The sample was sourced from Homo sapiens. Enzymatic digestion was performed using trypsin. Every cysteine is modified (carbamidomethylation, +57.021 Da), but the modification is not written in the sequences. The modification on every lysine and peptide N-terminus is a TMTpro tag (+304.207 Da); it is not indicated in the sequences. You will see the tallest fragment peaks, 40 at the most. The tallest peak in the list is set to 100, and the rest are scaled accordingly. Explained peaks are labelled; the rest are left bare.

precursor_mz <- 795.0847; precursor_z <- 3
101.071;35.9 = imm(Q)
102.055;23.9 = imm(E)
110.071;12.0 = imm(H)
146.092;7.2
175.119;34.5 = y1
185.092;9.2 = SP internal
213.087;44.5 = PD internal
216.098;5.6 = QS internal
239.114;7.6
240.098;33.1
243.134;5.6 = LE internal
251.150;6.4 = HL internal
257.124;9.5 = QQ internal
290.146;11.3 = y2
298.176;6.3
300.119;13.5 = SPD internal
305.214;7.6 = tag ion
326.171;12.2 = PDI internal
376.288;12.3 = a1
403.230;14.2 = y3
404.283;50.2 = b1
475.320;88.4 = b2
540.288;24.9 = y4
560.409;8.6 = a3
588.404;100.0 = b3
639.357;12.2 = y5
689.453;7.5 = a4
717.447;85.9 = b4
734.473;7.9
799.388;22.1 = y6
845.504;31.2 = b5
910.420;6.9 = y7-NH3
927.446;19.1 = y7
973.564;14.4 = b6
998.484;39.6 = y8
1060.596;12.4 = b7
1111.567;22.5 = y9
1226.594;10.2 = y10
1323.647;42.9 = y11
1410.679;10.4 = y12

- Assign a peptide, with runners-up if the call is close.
  #1 VALEQQSPDIAQCVHLDR | 99%

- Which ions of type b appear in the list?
  b1, b2, b3, b4, b5, b6 and b7.